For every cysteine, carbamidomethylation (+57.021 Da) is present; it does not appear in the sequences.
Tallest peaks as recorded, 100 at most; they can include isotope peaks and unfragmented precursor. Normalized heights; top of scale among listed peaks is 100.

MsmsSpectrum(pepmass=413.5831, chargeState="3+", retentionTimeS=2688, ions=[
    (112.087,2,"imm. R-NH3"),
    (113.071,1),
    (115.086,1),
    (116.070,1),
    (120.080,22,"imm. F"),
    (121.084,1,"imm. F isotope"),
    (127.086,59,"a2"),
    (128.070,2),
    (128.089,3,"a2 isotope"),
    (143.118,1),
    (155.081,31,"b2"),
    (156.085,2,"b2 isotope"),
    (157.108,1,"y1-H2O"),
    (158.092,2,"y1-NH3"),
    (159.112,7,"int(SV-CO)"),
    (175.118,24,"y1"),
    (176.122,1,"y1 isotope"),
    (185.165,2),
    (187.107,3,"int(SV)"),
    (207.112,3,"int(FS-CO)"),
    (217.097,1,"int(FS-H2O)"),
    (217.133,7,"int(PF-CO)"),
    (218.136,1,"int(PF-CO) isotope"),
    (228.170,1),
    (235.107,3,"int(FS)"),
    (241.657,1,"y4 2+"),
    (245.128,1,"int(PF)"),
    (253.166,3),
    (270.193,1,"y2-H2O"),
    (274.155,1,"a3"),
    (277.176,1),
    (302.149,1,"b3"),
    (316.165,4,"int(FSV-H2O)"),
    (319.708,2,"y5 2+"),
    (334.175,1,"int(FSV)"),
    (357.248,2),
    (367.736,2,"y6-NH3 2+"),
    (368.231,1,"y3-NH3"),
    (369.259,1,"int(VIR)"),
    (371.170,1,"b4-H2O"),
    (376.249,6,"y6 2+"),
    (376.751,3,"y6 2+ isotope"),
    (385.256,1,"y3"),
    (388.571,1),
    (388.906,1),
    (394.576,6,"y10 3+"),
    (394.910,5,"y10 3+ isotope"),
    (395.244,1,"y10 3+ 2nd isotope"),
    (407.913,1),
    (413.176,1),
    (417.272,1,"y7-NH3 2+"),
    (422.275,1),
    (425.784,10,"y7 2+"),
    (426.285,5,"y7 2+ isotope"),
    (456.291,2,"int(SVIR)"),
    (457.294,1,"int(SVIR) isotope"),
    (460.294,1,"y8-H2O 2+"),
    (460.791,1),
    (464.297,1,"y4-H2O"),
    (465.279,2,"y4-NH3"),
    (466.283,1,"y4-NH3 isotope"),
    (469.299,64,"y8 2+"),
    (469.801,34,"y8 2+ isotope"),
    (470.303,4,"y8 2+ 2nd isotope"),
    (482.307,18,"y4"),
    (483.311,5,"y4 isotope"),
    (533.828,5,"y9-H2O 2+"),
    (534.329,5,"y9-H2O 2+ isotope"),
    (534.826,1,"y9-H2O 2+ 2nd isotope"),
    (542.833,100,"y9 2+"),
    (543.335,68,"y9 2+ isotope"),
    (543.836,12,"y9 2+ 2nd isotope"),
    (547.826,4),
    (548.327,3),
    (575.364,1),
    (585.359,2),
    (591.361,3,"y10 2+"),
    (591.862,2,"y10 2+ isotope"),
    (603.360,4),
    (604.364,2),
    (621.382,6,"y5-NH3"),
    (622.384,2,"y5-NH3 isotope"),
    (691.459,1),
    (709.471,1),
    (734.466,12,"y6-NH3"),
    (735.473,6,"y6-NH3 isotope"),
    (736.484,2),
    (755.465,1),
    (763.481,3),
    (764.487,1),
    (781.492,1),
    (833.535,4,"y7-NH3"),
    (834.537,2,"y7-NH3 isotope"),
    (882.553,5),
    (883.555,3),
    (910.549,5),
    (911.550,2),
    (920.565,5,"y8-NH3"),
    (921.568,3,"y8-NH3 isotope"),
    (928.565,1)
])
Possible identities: {"GPFSVIRPPLR": "high, 99%"}
Modified residues: none | Formula: C58H95N17O13 | Calculated monoisotopic mass: 1237.7295 Da | Error: -1.7 ppm | Matched intensity: 91% | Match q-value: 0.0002 | Observed mass: 1237.727 Da | Order not shown by the fragments: P9-L10

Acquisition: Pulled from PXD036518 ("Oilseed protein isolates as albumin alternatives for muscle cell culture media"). Enzyme: trypsin. Mass spectrometer: Orbitrap Exploris 480. Fragmentation method: HCD.